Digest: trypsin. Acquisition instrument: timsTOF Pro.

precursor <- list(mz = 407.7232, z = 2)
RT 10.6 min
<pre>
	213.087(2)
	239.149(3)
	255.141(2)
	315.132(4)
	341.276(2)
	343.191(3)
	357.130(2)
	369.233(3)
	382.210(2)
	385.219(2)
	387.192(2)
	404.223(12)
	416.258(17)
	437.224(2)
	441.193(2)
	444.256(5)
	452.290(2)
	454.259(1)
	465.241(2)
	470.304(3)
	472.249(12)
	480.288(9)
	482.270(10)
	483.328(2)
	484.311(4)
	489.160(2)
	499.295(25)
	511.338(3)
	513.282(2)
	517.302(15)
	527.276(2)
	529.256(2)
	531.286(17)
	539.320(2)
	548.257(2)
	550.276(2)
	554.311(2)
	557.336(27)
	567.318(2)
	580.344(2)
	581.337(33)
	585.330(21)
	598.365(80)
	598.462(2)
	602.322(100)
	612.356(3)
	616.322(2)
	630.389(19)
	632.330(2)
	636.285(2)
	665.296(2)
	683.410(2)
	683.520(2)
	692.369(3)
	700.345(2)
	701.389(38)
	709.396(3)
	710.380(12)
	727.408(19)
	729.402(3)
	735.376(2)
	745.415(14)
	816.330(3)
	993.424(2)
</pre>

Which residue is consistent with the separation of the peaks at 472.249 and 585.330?
Peak-to-peak difference 113.081; matches leucine or isoleucine (L/I), residue mass 113.084.

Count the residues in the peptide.
A total of 7 residues.

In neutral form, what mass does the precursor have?
Applying (m/z − 1.00728) × 2 yields 813.432 Da.

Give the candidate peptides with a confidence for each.
SEVRLPN
Est. probability: 0.99

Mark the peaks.
343.191 → y3
499.295 → y4
598.365 → y5
727.408 → y6
472.249 → b4
585.330 → b5
213.087 → y2-NH3
482.270 → y4-NH3
581.337 → y5-NH3
709.396 → y6-H2O
710.380 → y6-NH3
567.318 → b5-H2O
444.256 → a4
557.336 → a5
385.219 → EVR internal

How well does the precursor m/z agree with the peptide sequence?
The theoretical m/z is 407.7245, which gives an error of -3.2 ppm.

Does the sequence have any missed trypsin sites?
The number of missed sites is 1: after R4.